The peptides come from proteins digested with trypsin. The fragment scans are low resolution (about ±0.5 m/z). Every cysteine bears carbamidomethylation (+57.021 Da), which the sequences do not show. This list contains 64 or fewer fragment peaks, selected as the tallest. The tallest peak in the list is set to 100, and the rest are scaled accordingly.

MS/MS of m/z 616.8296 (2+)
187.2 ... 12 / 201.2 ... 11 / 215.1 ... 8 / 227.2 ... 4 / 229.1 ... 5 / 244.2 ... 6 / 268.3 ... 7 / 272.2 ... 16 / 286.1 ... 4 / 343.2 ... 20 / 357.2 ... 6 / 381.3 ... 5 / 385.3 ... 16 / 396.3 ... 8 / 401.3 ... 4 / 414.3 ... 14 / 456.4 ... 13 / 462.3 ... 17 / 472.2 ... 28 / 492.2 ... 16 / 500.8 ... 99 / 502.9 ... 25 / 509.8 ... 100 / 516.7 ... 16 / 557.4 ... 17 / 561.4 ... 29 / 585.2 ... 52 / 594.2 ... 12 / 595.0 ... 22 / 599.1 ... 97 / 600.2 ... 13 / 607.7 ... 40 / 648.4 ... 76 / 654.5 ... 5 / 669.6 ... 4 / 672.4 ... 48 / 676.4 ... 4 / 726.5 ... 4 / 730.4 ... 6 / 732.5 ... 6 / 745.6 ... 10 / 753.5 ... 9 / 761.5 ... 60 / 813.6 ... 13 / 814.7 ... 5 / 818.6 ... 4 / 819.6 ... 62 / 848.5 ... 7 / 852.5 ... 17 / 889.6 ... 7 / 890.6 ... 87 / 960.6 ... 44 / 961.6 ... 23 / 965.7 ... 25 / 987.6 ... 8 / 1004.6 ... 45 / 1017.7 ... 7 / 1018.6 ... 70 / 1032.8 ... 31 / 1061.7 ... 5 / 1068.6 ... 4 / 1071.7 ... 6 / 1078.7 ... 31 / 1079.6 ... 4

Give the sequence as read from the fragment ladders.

At charge 2+, a precursor m/z of 616.8296 gives a neutral mass of 1231.645 Da.

y ions in order from the C-terminus, measured from water plus a proton (19.018):
y2 272.2: +253.2 = a gap consistent with P + R
y3 385.3: +113.1 = L/I
y4 456.4: +71.1 = A
y5 557.4: +101.0 = T
y6 672.4: +115.0 = D
y7 819.6: +147.2 = F
y8 890.6: +71.0 = A
y9 1018.6: +128.0 = K/Q
Gap from the last y ion to MH+: 214.1 = a gap consistent with D + V, or L/I + T

b ladder, starting at 1.007 for a proton, read from the N-terminus:
b2 215.1: +214.1 = a gap consistent with D + V, or L/I + T
b3 343.2: +128.1 = K/Q
b4 414.3: +71.1 = A
b5 561.4: +147.1 = F
b6 676.4: +115.0 = D
b8 848.5: +172.1 = a gap consistent with A + T, or D + G
b9 961.6: +113.1 = L/I
Last b ion to whole peptide (MH+, less water): 253.0 = a gap consistent with P + R

That gives [gap 214.1](K/Q)AFDTAL[gap 253.2]; these steps do not settle the rest. Each L may be isoleucine.

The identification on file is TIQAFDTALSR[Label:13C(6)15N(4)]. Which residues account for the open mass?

214.1: TI, 214.132 by calculation
253.2: SR[Label:13C(6)15N(4)], 253.141 by calculation
Peptide mass: 1231.644 Da (calculated).

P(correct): 0.99
Assigned peaks: a2 at 187.2 | b2 at 215.1 | y2 at 272.2 | b3 at 343.2 | y3 at 385.3 | b4-H2O at 396.3 | y7-H2O 2+ at 401.3 | b4 at 414.3 | y4 at 456.4 | y9 2+ at 509.8 | y5 at 557.4 | b5 at 561.4 | precursor-H2O 2+ at 607.7 | y6-H2O at 654.5 | y6 at 672.4 | b6 at 676.4 | y7 at 819.6 | b8 at 848.5 | y8 at 890.6 | b9 at 961.6 | y9 at 1018.6